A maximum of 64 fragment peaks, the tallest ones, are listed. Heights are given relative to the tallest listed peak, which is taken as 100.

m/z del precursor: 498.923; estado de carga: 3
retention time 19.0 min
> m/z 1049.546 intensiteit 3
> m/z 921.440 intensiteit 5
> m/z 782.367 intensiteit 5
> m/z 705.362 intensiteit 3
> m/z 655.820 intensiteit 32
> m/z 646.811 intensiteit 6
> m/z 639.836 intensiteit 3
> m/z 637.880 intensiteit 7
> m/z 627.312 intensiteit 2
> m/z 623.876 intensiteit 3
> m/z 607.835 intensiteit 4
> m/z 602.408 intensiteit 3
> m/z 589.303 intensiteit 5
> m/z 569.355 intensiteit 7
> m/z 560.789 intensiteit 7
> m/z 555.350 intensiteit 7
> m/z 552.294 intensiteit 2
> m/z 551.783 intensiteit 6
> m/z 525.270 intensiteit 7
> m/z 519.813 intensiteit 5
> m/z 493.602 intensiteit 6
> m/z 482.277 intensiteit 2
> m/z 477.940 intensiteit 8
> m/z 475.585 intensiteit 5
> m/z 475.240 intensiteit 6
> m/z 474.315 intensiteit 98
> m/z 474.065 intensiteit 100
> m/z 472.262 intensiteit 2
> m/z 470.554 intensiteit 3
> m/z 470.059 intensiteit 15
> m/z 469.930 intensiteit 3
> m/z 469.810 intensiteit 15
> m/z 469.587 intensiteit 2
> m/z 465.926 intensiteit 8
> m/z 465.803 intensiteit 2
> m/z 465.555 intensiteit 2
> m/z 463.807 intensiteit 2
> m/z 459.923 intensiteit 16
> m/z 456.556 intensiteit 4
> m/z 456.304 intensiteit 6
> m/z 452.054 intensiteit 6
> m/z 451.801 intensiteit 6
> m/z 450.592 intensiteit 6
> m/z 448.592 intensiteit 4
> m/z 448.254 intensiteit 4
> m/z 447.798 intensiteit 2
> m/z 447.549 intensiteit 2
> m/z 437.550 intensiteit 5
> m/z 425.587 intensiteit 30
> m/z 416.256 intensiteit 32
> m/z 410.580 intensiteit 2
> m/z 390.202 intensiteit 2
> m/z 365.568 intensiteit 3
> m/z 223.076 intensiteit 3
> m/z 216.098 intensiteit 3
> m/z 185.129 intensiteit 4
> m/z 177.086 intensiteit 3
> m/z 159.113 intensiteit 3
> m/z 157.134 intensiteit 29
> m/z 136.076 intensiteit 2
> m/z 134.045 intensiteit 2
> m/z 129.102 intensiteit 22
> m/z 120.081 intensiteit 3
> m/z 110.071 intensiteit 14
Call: AIGTKRFDSEKAGD
Posterior probability: 90%
PTMs: none
Cleavages seen: 4 of 13
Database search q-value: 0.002
From protein: 26S proteasome regulatory subunit 6A (PSMC3, P17980)
Precursor neutral mass: 1493.747 Da
Order not fixed by the main ion series: A1-I2, T4-E10, K11-G13
Fragment ions:
> m/z 1049.546 intensiteit 3 = ?
> m/z 921.440 intensiteit 5 = ?
> m/z 782.367 intensiteit 5 = ?
> m/z 705.362 intensiteit 3 = ?
> m/z 655.820 intensiteit 32 = y12^2+
> m/z 646.811 intensiteit 6 = y12-18^2+
> m/z 639.836 intensiteit 3 = ?
> m/z 637.880 intensiteit 7 = ?
> m/z 627.312 intensiteit 2 = y11^2+
> m/z 623.876 intensiteit 3 = ?
> m/z 607.835 intensiteit 4 = ?
> m/z 602.408 intensiteit 3 = ?
> m/z 589.303 intensiteit 5 = ?
> m/z 569.355 intensiteit 7 = ?
> m/z 560.789 intensiteit 7 = ?
> m/z 555.350 intensiteit 7 = ?
> m/z 552.294 intensiteit 2 = ?
> m/z 551.783 intensiteit 6 = ?
> m/z 525.270 intensiteit 7 = ?
> m/z 519.813 intensiteit 5 = ?
> m/z 493.602 intensiteit 6 = ?
> m/z 482.277 intensiteit 2 = ?
> m/z 477.940 intensiteit 8 = ?
> m/z 475.585 intensiteit 5 = ?
> m/z 475.240 intensiteit 6 = ?
> m/z 474.315 intensiteit 98 = ?
> m/z 474.065 intensiteit 100 = ?
> m/z 472.262 intensiteit 2 = ?
> m/z 470.554 intensiteit 3 = ?
> m/z 470.059 intensiteit 15 = ?
> m/z 469.930 intensiteit 3 = ?
> m/z 469.810 intensiteit 15 = ?
> m/z 469.587 intensiteit 2 = ?
> m/z 465.926 intensiteit 8 = ?
> m/z 465.803 intensiteit 2 = ?
> m/z 465.555 intensiteit 2 = ?
> m/z 463.807 intensiteit 2 = ?
> m/z 459.923 intensiteit 16 = ?
> m/z 456.556 intensiteit 4 = ?
> m/z 456.304 intensiteit 6 = ?
> m/z 452.054 intensiteit 6 = ?
> m/z 451.801 intensiteit 6 = ?
> m/z 450.592 intensiteit 6 = ?
> m/z 448.592 intensiteit 4 = ?
> m/z 448.254 intensiteit 4 = ?
> m/z 447.798 intensiteit 2 = ?
> m/z 447.549 intensiteit 2 = ?
> m/z 437.550 intensiteit 5 = y12^3+
> m/z 425.587 intensiteit 30 = ?
> m/z 416.256 intensiteit 32 = ?
> m/z 410.580 intensiteit 2 = ?
> m/z 390.202 intensiteit 2 = y4
> m/z 365.568 intensiteit 3 = ?
> m/z 223.076 intensiteit 3 = ?
> m/z 216.098 intensiteit 3 = ?
> m/z 185.129 intensiteit 4 = b2
> m/z 177.086 intensiteit 3 = ?
> m/z 159.113 intensiteit 3 = ?
> m/z 157.134 intensiteit 29 = a2
> m/z 136.076 intensiteit 2 = ?
> m/z 134.045 intensiteit 2 = y1
> m/z 129.102 intensiteit 22 = ?
> m/z 120.081 intensiteit 3 = F immonium
> m/z 110.071 intensiteit 14 = ?

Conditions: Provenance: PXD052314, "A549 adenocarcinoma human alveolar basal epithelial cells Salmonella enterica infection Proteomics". Species listed for the study: Escherichia coli and Homo sapiens. Conditions of this sample: strain: A549; material: cells. Peptides analyzed as is, no protease digest. Mass spectrometer Orbitrap Exploris 480, fragmentation HCD.